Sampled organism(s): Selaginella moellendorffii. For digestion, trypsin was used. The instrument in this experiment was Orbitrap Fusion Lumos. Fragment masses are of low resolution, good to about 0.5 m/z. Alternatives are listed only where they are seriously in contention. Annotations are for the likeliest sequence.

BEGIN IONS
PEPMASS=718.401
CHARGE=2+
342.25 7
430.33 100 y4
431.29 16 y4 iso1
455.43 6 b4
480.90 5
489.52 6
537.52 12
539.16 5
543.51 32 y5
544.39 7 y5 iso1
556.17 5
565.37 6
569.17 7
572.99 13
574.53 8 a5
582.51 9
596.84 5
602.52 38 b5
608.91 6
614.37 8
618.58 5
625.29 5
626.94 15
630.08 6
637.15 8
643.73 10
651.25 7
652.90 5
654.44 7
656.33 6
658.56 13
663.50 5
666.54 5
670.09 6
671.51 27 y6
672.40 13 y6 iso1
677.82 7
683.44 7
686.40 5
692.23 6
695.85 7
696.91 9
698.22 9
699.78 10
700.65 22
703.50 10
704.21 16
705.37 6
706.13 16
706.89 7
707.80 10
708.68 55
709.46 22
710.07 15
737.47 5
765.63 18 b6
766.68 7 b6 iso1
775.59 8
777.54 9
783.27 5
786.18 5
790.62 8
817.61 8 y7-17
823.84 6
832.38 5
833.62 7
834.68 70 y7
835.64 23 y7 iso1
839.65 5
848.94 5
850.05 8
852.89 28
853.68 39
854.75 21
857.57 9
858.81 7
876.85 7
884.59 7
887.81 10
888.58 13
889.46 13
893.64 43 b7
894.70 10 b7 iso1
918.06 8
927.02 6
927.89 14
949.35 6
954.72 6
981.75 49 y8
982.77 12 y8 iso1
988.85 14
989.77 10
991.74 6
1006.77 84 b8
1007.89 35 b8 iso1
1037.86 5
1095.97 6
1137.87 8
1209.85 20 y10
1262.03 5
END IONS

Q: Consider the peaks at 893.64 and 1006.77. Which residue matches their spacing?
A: Gap: 113.13 | Match: leucine or isoleucine (L/I) | Residue mass: 113.08

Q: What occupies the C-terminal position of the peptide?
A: Arginine (R)

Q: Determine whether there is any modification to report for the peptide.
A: No, none.

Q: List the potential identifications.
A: LLDLFYQIPASR
How sure: confident

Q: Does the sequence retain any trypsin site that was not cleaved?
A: Zero missed sites.

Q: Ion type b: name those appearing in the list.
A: b4, b5, b6, b7 and b8.

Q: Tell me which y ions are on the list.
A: y4, y5, y6, y7, y8 and y10.

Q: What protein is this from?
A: Coatomer subunit beta (SELMODRAFT_160340, D8T279), residues 437 to 448 (not unique: other genes encoding it, 1).